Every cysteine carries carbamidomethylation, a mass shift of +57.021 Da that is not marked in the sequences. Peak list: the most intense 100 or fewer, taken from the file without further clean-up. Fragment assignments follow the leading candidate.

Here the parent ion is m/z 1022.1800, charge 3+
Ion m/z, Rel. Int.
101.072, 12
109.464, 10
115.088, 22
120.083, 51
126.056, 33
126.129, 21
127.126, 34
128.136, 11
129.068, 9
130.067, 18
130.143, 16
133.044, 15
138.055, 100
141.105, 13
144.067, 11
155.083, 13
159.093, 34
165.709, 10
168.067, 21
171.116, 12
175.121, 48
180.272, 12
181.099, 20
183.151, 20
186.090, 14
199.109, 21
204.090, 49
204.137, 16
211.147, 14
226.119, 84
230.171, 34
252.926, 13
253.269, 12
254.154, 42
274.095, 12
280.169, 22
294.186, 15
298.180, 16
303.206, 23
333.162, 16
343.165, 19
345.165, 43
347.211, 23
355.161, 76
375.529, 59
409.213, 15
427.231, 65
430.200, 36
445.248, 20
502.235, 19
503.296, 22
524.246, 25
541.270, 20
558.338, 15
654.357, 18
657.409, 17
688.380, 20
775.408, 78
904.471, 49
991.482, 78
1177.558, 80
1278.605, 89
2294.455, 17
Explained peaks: Imm-Q = 101.072, Imm-F = 120.083, Imm-C(cam) = 133.044, Imm-W = 159.093, y1 = 175.121, int(PLS-H2O) = 280.169, int(PLS) = 298.180, b3 = 345.165, y3 = 347.211, int(PQE) = 355.161, int(FPQE) = 502.235, y5 = 503.296, y7 = 688.380, y8 = 775.408, y10 = 991.482, y11 = 1177.558, y12 = 1278.605
Proposed peptide: IACLVQGFFPQEPLSVTWSESGQGVTAR
How sure: 90%
Molecular formula: C137H210N36O42S; Monoisotopic mass: 3063.5124 Da; Error: +1.9 ppm; Backbone bonds with an ion: 9 of 27; Protein's organism: Homo sapiens; Order not shown by the fragments: I1-C3, L4-V16, S19-E20, G22-Q23, G24-V25, T26-A27

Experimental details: The biological material was derived from Homo sapiens. Experimental condition: material: induced sputum supernatant. Which fragmentation method? HCD.